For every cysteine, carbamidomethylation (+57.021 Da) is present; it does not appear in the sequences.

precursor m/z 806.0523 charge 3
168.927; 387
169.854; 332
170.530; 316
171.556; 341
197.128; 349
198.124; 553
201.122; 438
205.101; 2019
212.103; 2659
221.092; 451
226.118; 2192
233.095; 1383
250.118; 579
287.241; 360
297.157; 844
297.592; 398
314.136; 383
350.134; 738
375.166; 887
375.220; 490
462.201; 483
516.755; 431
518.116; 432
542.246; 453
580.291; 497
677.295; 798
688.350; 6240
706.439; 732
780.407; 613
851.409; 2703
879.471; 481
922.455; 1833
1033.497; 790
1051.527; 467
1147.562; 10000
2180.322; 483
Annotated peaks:
375.220: y3 +VEK
688.350: y6 +PSE
851.409: y7 +Y
922.455: y8 +A
1147.562: y10 +PQ
233.095: b2 +TM
1033.497: y9-NH3
516.755: y9-H2O++
677.295: b6-H2O
205.101: a2
198.124: int PQ-CO
201.122: int LS
212.103: int PN
221.092: int YG
226.118: int PQ
297.157: int PQA
314.136: int PSE
350.134: int YGE
375.166: int PNY
542.246: int PSEVE
Best match: TMYGEILSPNYPQAYPSEVEK
Match probability: 0.90
Mods: none
Formula: C109H162N24O36S
Error: +1.9 ppm
Share of listed intensity explained: 83%
Backbone bonds with an ion: 6 of 20
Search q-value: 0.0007
Species: Homo sapiens
Neutral mass: 2415.135 Da
Termini: one end was not made by the enzyme
Residues whose order the peaks leave open: T1-M2, Y3-Y11, P12-Q13, P16-E18, V19-K21

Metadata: Sample origin: Homo sapiens. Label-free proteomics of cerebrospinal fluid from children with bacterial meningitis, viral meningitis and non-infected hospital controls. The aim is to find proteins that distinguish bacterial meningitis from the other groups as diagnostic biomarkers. The sample: material: cerebrospinal fluid. Digestion was done with trypsin. The measurements were made on Q Exactive. These are deconvoluted peaks, so an ion of higher charge, the precursor included, can appear at its 1+ m/z.